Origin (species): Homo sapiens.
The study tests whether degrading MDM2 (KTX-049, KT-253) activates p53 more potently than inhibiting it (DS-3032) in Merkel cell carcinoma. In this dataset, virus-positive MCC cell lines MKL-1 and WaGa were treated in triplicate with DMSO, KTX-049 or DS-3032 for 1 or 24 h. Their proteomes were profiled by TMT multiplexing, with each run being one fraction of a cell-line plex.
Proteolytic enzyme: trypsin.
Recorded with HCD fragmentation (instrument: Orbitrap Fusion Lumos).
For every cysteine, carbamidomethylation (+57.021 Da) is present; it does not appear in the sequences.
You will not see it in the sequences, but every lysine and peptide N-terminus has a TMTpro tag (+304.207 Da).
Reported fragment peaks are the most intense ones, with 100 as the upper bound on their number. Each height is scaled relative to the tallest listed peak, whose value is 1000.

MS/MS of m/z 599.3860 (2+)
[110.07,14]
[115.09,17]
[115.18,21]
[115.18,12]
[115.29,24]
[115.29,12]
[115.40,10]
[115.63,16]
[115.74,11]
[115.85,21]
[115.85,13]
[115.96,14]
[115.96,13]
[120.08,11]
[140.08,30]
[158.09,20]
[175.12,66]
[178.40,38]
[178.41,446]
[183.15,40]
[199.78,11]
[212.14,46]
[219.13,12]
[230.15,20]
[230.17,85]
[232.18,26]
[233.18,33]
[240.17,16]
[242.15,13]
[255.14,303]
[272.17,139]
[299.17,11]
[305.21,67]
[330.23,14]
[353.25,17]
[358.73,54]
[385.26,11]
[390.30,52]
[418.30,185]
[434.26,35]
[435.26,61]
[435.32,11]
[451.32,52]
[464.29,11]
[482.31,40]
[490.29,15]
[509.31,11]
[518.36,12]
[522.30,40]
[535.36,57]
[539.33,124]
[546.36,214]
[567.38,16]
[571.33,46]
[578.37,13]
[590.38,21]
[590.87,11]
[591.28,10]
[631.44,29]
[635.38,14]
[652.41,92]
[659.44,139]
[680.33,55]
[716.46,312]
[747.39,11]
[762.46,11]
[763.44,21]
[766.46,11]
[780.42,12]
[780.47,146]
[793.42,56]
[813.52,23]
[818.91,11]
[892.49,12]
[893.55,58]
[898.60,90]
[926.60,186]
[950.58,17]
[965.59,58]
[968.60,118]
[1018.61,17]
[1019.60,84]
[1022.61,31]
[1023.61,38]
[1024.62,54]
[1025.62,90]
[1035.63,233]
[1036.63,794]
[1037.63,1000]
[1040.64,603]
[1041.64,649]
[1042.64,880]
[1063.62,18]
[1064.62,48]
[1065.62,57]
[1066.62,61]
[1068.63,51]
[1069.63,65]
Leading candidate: LQIGPIPR (99%)
Chemical formula: C49[13C]7H97N13[15N]2O13
Calculated monoisotopic mass: 1196.7566 Da
Bonds covered: 7 of 7
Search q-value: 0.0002
Fragment ions:
158.09: y1-NH3
175.12: y1
255.14: y2-NH3
272.17: y2
299.17: int QIG
305.21: tag ion
385.26: y3
390.30: a1
418.30: b1
482.31: y4
518.36: a2
522.30: y5-NH3
539.33: y5
546.36: b2
590.38: precursor-H2O++
590.87: precursor-NH3++
631.44: a3
635.38: y6-NH3
652.41: y6
659.44: b3
716.46: b4
763.44: y7-NH3
780.47: y7
813.52: b5
898.60: a6
926.60: b6